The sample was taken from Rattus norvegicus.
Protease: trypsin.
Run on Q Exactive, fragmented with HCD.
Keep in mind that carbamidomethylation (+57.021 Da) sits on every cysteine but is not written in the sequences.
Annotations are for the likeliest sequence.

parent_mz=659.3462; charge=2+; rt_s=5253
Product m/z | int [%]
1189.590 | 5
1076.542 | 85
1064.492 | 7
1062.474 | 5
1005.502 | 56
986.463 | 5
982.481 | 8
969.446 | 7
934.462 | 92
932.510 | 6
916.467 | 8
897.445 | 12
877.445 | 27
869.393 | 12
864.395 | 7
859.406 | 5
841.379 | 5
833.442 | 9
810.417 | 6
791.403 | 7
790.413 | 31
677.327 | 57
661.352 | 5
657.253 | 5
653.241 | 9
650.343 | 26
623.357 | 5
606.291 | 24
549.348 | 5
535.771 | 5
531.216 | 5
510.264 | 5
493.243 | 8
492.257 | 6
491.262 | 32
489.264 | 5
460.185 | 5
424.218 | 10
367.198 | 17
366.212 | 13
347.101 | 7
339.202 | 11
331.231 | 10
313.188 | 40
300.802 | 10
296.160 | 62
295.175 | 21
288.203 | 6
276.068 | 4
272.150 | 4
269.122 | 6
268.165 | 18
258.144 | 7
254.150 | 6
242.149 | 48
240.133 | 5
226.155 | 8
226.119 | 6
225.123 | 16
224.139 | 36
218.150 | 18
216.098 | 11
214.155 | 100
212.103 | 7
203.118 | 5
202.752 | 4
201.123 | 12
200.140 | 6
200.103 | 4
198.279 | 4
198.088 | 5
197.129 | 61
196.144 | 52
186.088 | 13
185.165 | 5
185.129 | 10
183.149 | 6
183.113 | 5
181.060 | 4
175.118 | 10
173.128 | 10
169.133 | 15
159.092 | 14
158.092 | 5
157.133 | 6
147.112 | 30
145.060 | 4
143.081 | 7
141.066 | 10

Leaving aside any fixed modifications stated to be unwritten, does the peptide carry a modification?
No, none to report.

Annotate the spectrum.
mz,ion
147.11,y1
218.15,y2
331.23,y3
491.26,y4
606.29,y5
677.33,y6
790.41,y7
877.45,y8
934.46,y9
1005.50,y10
1076.54,y11
242.15,b2
313.19,b3
200.14,y2-18
201.12,y2-17
224.14,b2-18
225.12,b2-17
295.18,b3-18
296.16,b3-17
366.21,b4-18
367.20,b4-17
424.22,b5-17
510.26,b6-18
623.36,b7-18
969.45,b10-18
214.16,a2
650.34,p-18^2
143.08,int. AA
145.06,int. GS
157.13,int. LA-28
185.13,int. LA
198.09,int. AGS-18
200.10,int. AAG
216.10,int. AGS
240.13,int. GSI-18
258.14,int. GSI
347.10,int. ADC
460.19,int. IADC

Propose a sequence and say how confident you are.
1. QLAAGSIADCLAK 99%
Apparently also in the isolation window: GAM[Oxidation]LTHQNIVSNM[Oxidation]AAFLK (3+, m/z 660.00): y7 810.42, b8 869.39, y8 897.45, b9 982.48